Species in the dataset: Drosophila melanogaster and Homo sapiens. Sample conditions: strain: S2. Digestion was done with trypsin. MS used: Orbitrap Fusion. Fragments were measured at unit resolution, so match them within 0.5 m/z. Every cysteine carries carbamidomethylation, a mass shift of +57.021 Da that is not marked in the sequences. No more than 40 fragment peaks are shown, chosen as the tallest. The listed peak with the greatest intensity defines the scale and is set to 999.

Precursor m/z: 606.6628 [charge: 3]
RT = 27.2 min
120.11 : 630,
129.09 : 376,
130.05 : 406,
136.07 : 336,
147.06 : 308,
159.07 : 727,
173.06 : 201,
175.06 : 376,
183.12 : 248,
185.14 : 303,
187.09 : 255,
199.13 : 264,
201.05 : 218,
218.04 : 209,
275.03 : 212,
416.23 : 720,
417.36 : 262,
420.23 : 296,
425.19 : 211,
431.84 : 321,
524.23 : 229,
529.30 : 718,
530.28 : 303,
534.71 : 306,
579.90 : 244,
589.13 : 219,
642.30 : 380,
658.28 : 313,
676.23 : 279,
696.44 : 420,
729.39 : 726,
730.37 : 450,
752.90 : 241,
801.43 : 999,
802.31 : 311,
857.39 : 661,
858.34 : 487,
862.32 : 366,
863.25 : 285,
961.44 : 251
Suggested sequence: HHLNSSWVQSLIGLAR (prob. 0.99)
Modifications: none
Elemental formula: C81H128N26O22
Theoretical neutral mass: 1816.9696 Da
Bond coverage: 10 of 15
Protein match: Cell division cycle protein 27 homolog (Cdc27, Q9VS37)
Residues: 572-587
Protein's organism: Drosophila melanogaster
Order not fixed by the main ion series: L3-S5, G13-A15
Marked peaks: 159.07 -> imm W, 175.06 -> y_1, 275.03 -> b_2, 416.23 -> y_4, 417.36 -> y_4 13C, 420.23 -> y_8-H2O^2, 431.84 -> b_7^2, 529.30 -> y_5, 530.28 -> y_5 13C, 579.90 -> b_10-H2O^2, 589.13 -> b_5, 642.30 -> y_6, 676.23 -> b_6, 729.39 -> y_7, 857.39 -> y_8, 862.32 -> b_7, 961.44 -> b_8